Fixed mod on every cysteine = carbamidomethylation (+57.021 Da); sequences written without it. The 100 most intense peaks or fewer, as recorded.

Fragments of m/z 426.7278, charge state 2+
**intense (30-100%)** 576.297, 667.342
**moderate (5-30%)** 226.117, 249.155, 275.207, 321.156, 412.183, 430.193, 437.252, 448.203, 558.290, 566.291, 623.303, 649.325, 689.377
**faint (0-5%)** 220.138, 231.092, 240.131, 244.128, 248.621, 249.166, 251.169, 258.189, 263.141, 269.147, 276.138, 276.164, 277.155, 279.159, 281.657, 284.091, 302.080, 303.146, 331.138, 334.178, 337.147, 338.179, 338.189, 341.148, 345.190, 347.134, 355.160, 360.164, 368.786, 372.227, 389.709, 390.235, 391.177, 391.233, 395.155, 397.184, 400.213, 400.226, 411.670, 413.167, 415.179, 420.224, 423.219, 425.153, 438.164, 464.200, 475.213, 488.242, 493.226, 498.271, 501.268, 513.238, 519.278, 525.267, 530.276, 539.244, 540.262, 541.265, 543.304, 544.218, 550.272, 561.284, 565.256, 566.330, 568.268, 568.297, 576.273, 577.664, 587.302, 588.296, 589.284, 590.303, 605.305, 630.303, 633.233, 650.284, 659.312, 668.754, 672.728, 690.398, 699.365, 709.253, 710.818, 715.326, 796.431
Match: YIGEDKK - 0.98
Chemical formula: C38H61N9O13
Calculated monoisotopic mass: 851.4389 Da
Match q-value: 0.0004
From protein: Uncharacterized protein (CCNA_00398, A0A0H3C6R0)
Organism: Caulobacter vibrioides
Labelled peaks:
576.297: y5
689.377: y6
558.290: y5-H2O
275.207: y2
430.193: int. GEDK
249.155: a2
244.128: int. DK
390.235: y3
415.179: int. IGED
277.155: b2
372.227: y3-H2O
501.268: y4-H2O
345.190: y6^2+
334.178: b3
519.278: y4

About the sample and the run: Organism(s): Caulobacter vibrioides NA1000. Recorded for this sample: strain: NA1000; medium: PYE. enzyme=trypsin. Acquisition was done on timsTOF Pro.